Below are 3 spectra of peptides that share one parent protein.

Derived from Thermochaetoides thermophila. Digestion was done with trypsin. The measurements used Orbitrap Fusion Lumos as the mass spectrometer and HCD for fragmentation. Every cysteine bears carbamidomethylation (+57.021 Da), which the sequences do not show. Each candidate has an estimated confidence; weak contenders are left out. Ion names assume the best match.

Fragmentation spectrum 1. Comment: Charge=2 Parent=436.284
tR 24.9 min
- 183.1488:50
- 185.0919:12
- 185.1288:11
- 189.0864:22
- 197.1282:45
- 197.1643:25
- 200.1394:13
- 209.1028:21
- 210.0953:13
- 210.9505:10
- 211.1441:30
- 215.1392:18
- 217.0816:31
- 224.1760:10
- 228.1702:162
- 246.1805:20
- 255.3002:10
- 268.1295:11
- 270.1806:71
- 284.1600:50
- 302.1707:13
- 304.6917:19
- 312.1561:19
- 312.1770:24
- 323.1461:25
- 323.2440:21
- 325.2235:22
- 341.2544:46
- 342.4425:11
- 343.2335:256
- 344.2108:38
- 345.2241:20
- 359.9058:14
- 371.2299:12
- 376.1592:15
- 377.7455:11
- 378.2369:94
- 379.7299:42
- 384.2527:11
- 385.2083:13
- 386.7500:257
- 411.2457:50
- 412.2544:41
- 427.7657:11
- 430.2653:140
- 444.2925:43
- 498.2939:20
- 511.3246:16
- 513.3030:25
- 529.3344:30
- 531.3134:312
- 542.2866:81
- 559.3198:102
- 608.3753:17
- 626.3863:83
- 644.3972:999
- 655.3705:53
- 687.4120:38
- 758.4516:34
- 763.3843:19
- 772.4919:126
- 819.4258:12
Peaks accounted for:
- 246.1805: y2+ +VK
- 343.2335: y3+ +P
- 430.2653: y4+ +S
- 531.3134: y5+ +T
- 644.3972: y6+ +I
- 772.4919: y7+ +K
- 386.7500: y7++
- 228.1702: b2+ +VK
- 341.2544: b3+ +I
- 529.3344: b5+ +TS
- 626.3863: b6+ +P
- 325.2235: y3-H2O+
- 412.2544: y4-H2O+
- 513.3030: y5-H2O+
- 377.7455: y7-H2O++
- 378.2369: y7-NH3++
- 211.1441: b2-NH3+
- 323.2440: b3-H2O+
- 511.3246: b5-H2O+
- 608.3753: b6-H2O+
- 304.6917: b6-H2O++
- 427.7657: precursor-NH3++
- 185.0919: internal-SP
- 189.0864: internal-TS
- 197.1282: internal-PV
- 215.1392: internal-IT
- 284.1600: internal-SPV
- 302.1707: internal-ITS
- 385.2083: internal-TSPV
Proposed sequence: VKITSPVK
Probability: 99%

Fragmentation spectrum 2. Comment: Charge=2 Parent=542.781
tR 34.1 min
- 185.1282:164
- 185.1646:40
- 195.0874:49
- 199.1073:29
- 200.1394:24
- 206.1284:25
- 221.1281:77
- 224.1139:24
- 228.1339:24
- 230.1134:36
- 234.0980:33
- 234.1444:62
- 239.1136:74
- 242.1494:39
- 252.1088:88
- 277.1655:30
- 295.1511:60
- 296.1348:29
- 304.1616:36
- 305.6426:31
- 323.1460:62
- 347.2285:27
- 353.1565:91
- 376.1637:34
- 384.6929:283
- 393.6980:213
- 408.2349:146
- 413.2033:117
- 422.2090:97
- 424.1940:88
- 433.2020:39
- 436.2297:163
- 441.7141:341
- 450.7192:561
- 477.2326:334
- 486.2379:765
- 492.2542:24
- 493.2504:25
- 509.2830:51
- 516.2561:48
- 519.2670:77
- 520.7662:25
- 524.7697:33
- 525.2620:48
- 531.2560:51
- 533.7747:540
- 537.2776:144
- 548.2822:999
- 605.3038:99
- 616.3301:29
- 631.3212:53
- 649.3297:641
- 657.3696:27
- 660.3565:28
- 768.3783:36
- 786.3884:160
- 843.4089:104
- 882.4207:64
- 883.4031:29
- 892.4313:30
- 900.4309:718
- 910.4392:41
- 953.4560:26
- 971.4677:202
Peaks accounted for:
- 304.1616: y2+ +ER
- 548.2822: y4+ +PF
- 649.3297: y5+ +T
- 786.3884: y6+ +H
- 393.6980: y6++
- 843.4089: y7+ +G
- 422.2090: y7++
- 900.4309: y8+ +G
- 450.7192: y8++
- 971.4677: y9+ +A
- 486.2379: y9++
- 185.1282: b2+ +LA
- 242.1494: b3+ +G
- 436.2297: b5+ +GH
- 537.2776: b6+ +T
- 910.4392: b9+ +PFE
- 531.2560: y4-NH3+
- 631.3212: y5-H2O+
- 768.3783: y6-H2O+
- 384.6929: y6-H2O++
- 413.2033: y7-H2O++
- 882.4207: y8-H2O+
- 883.4031: y8-NH3+
- 441.7141: y8-H2O++
- 953.4560: y9-H2O+
- 477.2326: y9-H2O++
- 519.2670: b6-H2O+
- 892.4313: b9-H2O+
- 408.2349: a5+
- 509.2830: a6+
- 533.7747: precursor-H2O++
- 195.0874: internal-GH
- 199.1073: internal-TP
- 239.1136: internal-HT
- 252.1088: internal-GGH
- 296.1348: internal-GHT
- 323.1460: internal-AGGH
- 353.1565: internal-GGHT
Proposed sequence: LAGGHTPFER
Probability: 99%

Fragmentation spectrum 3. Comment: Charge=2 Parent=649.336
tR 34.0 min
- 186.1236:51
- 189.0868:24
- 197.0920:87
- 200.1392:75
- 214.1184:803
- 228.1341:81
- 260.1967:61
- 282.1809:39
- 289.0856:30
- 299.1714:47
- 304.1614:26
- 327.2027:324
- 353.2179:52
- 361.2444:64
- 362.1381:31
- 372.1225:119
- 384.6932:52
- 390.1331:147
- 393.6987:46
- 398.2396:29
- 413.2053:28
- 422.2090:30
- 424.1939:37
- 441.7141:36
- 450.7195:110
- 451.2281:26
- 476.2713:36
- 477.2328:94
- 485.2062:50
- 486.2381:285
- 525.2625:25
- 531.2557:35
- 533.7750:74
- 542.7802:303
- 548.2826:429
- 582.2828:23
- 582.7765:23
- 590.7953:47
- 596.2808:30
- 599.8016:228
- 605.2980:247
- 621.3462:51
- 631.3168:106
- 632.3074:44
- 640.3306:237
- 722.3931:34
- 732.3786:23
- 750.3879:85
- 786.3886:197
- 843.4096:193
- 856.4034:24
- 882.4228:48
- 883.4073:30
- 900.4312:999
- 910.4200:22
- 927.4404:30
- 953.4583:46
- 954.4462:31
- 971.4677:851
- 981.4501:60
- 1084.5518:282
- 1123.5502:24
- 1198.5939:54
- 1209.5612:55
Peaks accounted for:
- 304.1614: y2+ +ER
- 451.2281: y3+ +F
- 548.2826: y4+ +P
- 786.3886: y6+ +HT
- 393.6987: y6++
- 843.4096: y7+ +G
- 422.2090: y7++
- 900.4312: y8+ +G
- 450.7195: y8++
- 971.4677: y9+ +A
- 486.2381: y9++
- 1084.5518: y10+ +L
- 542.7802: y10++
- 1198.5939: y11+ +N
- 599.8016: y11++
- 214.1184: b2+ +VN
- 327.2027: b3+ +L
- 398.2396: b4+ +A
- 750.3879: b8+
- 1123.5502: b11+ +PFE
- 531.2557: y4-NH3+
- 631.3168: y5-H2O+
- 384.6932: y6-H2O++
- 413.2053: y7-H2O++
- 882.4228: y8-H2O+
- 883.4073: y8-NH3+
- 441.7141: y8-H2O++
- 953.4583: y9-H2O+
- 954.4462: y9-NH3+
- 477.2328: y9-H2O++
- 533.7750: y10-H2O++
- 590.7953: y11-H2O++
- 197.0920: b2-NH3+
- 732.3786: b8-H2O+
- 186.1236: a2+
- 722.3931: a8+
- 640.3306: precursor-H2O++
- 200.1392: internal-NL-CO
- 228.1341: internal-NL
- 299.1714: internal-NLA
Proposed sequence: VNLAGGHTPFER
Probability: 99%

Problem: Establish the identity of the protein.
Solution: Putative UPF0619 GPI-anchored membrane protein (CTHT_0072360, G0SFW3, Chaetomium thermophilum).

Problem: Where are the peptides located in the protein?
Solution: VKITSPVK (18-25), VNLAGGHTPFER (54-65), LAGGHTPFER (56-65).

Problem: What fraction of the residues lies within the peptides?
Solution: 20 of 218 residues; coverage 9%.